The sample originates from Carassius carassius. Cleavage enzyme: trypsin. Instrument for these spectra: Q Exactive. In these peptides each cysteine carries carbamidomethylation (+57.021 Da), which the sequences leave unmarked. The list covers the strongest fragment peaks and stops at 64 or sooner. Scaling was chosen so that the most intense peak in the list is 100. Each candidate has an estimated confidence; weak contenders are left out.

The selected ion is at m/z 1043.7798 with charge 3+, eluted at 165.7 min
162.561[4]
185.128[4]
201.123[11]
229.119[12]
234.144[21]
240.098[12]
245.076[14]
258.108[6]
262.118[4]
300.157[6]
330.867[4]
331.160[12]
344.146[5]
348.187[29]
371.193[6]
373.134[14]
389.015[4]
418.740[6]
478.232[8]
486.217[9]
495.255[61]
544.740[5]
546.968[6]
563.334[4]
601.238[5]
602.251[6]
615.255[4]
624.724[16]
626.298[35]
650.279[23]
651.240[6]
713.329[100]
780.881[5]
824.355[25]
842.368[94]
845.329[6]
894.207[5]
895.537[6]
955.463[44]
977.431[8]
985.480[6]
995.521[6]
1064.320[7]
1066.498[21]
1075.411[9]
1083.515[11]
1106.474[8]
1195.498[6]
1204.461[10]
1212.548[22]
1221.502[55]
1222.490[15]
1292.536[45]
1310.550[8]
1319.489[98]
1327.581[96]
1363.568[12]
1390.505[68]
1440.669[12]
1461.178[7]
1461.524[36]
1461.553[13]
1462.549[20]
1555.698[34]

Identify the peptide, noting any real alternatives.
AALGLHDS[Phospho]DDEDAALDIDEQIESMFNSK (prob. 0.99)

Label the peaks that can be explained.
234.144 = y2, 348.187 = y3, 495.255 = y4, 626.298 = y5, 713.329 = y6, 842.368 = y7, 955.463 = y8, 478.232 = y8++, 1083.515 = y9, 1212.548 = y10, 1327.581 = y11, 1440.669 = y12, 1555.698 = y13, 563.334 = b6, 1075.411 = b10, 1204.461 = b11, 1319.489 = b12, 1390.505 = b13, 1461.553 = b14, 845.329 = b16++, 331.160 = y3-NH3, 824.355 = y7-H2O, 1066.498 = y9-NH3, 1310.550 = y11-NH3, 977.431 = b10-H3PO4, 1106.474 = b11-H3PO4, 1221.502 = b12-H3PO4, 651.240 = b12-H2O++, 1292.536 = b13-H3PO4, 1363.568 = b14-H3PO4, 185.128 = internal AL, 201.123 = internal LD-CO, 229.119 = internal LD, 240.098 = internal EQ-H2O, 245.076 = internal DE, 258.108 = internal EQ, 262.118 = internal FN, 300.157 = internal ALD, 344.146 = internal DID, 371.193 = internal EQI, 373.134 = internal DEQ, 486.217 = internal IDEQ, 1462.549 = b14 isotope

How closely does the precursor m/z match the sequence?
m/z (calc) = 1043.7796; error = +0.2 ppm.